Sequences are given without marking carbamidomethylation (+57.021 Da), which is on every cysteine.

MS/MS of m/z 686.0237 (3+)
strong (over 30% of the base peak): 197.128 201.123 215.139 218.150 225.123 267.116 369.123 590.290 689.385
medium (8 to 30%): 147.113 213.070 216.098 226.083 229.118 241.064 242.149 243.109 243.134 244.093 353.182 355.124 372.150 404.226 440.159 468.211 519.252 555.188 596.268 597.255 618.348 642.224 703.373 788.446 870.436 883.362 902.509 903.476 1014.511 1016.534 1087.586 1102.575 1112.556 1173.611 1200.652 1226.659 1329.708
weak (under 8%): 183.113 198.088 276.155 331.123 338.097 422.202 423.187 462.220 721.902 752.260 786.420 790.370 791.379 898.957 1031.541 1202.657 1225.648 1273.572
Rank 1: EIQNEIELALIRGDEDAK - 0.99
Monoisotopic mass: 2055.0484 Da
Cleavages seen: 11 of 17
Protein: Acetyl-coenzyme A carboxylase carboxyl transferase subunit alpha (accA, O25283)
Precursor neutral mass: 2055.049 Da
Ions assigned: 147.113 is y1 | 201.123 is y2-NH3 | 215.139 is a2 | 218.150 is y2 | 225.123 is b2-H2O | 243.134 is b2 | 353.182 is b3-H2O | 372.150 is internal-QNE | 462.220 is y4 | 468.211 is b4-NH3 | 596.268 is b5-H2O | 597.255 is b5-NH3 | 721.902 is y13^2 | 786.420 is y14^2 | 790.370 is y7 | 898.957 is y16-NH3^2 | 1016.534 is y9 | 1087.586 is y10 | 1200.652 is y11 | 1329.708 is y12

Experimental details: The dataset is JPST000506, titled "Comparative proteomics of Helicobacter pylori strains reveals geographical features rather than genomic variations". The sample: organism: Helicobacter pylori. Peptides were generated by digestion with trypsin.